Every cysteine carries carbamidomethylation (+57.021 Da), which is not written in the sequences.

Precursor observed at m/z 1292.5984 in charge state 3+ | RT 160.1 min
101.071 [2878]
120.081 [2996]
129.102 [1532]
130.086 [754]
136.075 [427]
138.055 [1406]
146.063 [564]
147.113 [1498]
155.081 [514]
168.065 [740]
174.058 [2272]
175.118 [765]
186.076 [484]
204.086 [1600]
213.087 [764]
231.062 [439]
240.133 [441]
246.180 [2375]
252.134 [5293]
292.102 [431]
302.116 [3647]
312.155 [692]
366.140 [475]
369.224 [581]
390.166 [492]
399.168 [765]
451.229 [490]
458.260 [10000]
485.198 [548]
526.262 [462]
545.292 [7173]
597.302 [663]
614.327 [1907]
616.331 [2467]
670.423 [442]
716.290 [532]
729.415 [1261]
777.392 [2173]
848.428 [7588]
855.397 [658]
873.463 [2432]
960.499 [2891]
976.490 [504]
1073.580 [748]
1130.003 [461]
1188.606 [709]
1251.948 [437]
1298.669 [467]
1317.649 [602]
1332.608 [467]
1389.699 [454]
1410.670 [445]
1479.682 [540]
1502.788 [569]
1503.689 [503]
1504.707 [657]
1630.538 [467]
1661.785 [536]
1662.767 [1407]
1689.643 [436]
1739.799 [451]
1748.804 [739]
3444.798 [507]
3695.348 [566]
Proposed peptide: (ac)-MQPPGPPPAYAPTNGDFTFVSSADAEDLSGSIASPDVK
ID confidence: high
Not ruled out: none found
Modifications: acetylation on the N-terminus
Monoisotopic mass: 3874.7884 Da
Backbone bonds with an ion: 16 of 37
Organism: Homo sapiens
Interpreted peaks:
101.071 → Q immonium
120.081 → F immonium
129.102 → y1-18
130.086 → y1-17
136.075 → Y immonium
146.063 → a1
147.113 → y1
155.081 → int. PG
174.058 → b1
213.087 → int. PD
246.180 → y2
252.134 → int. PPG
302.116 → b2
312.155 → int. PDV
399.168 → b3
458.260 → y4
485.198 → int. PTNGD
526.262 → int. PPPAY
545.292 → y5
597.302 → int. PPPAYA
616.331 → y6
729.415 → y7
873.463 → y9
960.499 → y10
1073.580 → y11
1188.606 → y12
1317.649 → y13
1661.785 → y17
1748.804 → y18

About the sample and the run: Sample organism: Homo sapiens. Protease used: trypsin. Fragmentation = HCD.